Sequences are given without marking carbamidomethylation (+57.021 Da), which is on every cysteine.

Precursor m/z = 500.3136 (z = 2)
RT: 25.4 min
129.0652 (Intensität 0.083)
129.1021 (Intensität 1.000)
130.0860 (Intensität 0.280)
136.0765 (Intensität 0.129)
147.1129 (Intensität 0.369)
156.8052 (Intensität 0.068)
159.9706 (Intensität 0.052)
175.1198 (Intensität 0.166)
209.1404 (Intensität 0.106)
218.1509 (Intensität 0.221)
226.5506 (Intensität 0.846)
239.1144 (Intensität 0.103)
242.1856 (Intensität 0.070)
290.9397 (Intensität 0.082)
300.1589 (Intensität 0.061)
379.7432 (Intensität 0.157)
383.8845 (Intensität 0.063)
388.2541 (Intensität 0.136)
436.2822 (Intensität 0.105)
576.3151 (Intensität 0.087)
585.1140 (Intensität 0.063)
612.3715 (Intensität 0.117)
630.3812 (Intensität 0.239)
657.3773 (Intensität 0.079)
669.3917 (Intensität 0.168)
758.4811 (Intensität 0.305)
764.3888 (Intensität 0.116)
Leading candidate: GALKEIGIAK, 0.99
PTMs: none; Cleavages seen: 7 of 9
Marked peaks: b2+ at 129.0652, y1-H2O+ at 129.1021, y1-NH3+ at 130.0860, y1+ at 147.1129, y2+ at 218.1509, internal LK at 242.1856, y7++ at 379.7432, y4+ at 388.2541, y8++ at 436.2822, b6+ at 612.3715, y6+ at 630.3812, b7+ at 669.3917, y7+ at 758.4811

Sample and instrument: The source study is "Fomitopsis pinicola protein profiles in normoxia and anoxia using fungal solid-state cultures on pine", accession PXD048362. The origin of the sample is Fomitopsis pinicola. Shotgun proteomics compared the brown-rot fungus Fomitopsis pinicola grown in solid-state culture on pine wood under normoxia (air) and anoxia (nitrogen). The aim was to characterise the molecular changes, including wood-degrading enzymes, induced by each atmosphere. Digestion enzyme: trypsin. Tandem mass spectra were obtained on Orbitrap Exploris 480.